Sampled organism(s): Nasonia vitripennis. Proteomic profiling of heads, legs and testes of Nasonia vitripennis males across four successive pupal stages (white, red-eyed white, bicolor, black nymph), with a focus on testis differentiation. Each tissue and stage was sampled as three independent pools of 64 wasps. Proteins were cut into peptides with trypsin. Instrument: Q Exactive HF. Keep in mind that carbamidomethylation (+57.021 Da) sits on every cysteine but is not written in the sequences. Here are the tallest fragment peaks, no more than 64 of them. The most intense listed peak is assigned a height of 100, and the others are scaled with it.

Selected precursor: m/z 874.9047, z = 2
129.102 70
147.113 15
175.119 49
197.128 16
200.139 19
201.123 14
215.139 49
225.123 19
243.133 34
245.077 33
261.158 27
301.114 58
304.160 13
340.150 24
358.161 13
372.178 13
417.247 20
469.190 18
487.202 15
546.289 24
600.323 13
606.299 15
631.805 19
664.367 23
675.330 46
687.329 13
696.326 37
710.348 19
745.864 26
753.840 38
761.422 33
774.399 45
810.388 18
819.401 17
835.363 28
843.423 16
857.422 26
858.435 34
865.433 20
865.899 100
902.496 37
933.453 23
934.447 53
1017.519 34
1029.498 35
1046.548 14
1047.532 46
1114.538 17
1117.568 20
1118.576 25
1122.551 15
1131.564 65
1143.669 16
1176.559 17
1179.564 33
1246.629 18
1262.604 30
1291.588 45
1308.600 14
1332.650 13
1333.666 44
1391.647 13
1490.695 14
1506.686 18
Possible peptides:
  ELDEMNDKVEELER	99%
Modified residues: none
Error: +0.8 ppm
Explained intensity: 48%
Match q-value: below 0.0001
Order not shown by the fragments: none
Identified fragments: 175.119 [y1], 215.139 [a2], 225.123 [b2-H2O], 243.133 [b2], 245.077 [internal DE], 304.160 [y2], 340.150 [b3-H2O], 358.161 [b3], 372.178 [internal EEL], 417.247 [y3], 469.190 [b4-H2O], 487.202 [b4], 546.289 [y4], 631.805 [y10(2+)], 675.330 [y5], 687.329 [y11-H2O(2+)], 696.326 [y11(2+)], 753.840 [y12(2+)], 774.399 [y6], 810.388 [y13(2+)], 865.899 [precursor-H2O(2+)], 902.496 [y7], 1017.519 [y8], 1114.538 [y9-NH3], 1131.564 [y9], 1262.604 [y10], 1391.647 [y11], 1506.686 [y12]